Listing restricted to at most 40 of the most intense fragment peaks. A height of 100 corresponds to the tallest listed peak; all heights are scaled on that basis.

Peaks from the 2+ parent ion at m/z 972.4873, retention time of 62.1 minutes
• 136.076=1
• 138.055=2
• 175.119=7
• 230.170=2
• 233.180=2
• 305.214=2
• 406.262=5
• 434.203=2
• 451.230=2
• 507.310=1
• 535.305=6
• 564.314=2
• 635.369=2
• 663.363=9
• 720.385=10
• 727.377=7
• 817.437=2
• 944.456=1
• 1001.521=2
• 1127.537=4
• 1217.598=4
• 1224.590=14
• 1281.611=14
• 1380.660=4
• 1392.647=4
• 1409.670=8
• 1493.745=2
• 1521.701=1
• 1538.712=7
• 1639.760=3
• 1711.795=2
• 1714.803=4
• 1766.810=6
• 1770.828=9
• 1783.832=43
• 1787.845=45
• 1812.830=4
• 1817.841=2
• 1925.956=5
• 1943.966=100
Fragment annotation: 136.076 (Y immonium), 175.119 (y1), 305.214 (whole tag), 406.262 (b1), 434.203 (y3-NH3), 451.230 (y3), 507.310 (a2), 535.305 (b2), 564.314 (y4), 635.369 (a3), 663.363 (b3), 720.385 (b4), 727.377 (y5), 817.437 (b5), 1001.521 (b7), 1127.537 (y9), 1217.598 (b9), 1224.590 (y10), 1281.611 (y11), 1380.660 (b10), 1392.647 (y12-NH3), 1409.670 (y12), 1493.745 (b11), 1538.712 (y13), 1943.966 (precursor)
Proposed sequence: [TMTpro]-TEQGPPSSEYIFER
Confidence in the match: high, 99%
Modifications: a TMTpro tag on the N-terminus
Chemical formula: C80[13C]7H131N19[15N]2O29
Calculated mass: 1942.9597 Da
Protein match: Ornithine aminotransferase, mitochondrial (Oat, P04182)
Taxon: Rattus norvegicus
Observed mass: 1942.960 Da

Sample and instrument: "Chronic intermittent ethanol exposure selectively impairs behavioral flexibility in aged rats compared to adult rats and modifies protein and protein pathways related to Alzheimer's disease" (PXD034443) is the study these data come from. Species: Rattus norvegicus. Conditions of this sample: material: hippocampus; time: young adult (8 weeks old at start); tmt mix: ethanol gavage and water gavage rats; fraction: 12. Digestion protease: trypsin. Recorded on Q Exactive HF.